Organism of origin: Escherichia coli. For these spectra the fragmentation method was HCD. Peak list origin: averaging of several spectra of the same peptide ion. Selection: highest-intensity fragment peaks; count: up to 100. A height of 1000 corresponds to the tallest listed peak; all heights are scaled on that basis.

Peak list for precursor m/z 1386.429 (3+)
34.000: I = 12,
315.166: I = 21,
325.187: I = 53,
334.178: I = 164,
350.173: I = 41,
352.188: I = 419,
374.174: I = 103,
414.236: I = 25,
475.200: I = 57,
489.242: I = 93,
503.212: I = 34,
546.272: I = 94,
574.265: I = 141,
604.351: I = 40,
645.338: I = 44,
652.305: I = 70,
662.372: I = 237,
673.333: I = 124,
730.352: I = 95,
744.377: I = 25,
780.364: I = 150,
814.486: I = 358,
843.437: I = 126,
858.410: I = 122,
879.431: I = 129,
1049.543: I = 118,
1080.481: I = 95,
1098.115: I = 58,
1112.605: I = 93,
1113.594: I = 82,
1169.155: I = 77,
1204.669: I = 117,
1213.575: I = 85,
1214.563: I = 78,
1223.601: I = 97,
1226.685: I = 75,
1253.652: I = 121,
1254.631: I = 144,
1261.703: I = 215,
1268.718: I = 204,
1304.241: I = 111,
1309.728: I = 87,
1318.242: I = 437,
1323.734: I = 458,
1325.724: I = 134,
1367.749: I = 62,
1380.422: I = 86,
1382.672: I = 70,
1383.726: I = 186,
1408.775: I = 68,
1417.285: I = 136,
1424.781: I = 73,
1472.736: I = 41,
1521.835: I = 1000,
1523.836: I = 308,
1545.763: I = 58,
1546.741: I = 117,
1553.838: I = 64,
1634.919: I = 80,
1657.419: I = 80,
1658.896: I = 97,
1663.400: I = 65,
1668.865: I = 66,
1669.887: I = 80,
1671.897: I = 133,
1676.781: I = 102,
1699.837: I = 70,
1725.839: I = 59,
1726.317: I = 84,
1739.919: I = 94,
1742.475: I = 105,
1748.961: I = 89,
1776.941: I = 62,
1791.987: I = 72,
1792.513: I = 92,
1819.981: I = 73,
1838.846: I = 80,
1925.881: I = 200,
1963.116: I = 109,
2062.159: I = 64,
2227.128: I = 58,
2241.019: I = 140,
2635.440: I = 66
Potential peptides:
1) VC(+57.02)SGGIVGLGETVKDRAGLLLQLAN(+0.98)LPTPPESVPINMLVK: probable
Chemical formula: C184H314N48O56S2 | Protein: Biotin synthase (bioB, P12996) | Location: 187-226 | Species: Escherichia coli | Order not shown by the fragments: V1-I6, G10-D15, R16-Q22, P30-V33, P34-I35, N36-K40
Fragment matches: 604.351 is y5 | 814.486 is y7 +PI | 1226.685 is y11 | 1323.734 is y12 +P | 662.372 is y12^2 | 1424.781 is y13 +T | 1521.835 is y14 +P | 1634.919 is y15 +L | 1792.513 is y34^2 | 574.265 is b6 | 673.333 is b7 +V | 730.352 is b8 +G | 843.437 is b9 +L | 1472.736 is b15 | 1112.605 is b22^2 | 1169.155 is b23^2 +L | 1204.669 is b24^2 +A | 1309.728 is b26-18^2 | 1408.775 is b28-18^2 | 1663.400 is b33-18^2 | 546.272 is a6 | 645.338 is a7 | 1380.422 is precursor-18^3 | 315.166 is int(SGGI) | 325.187 is int(PIN)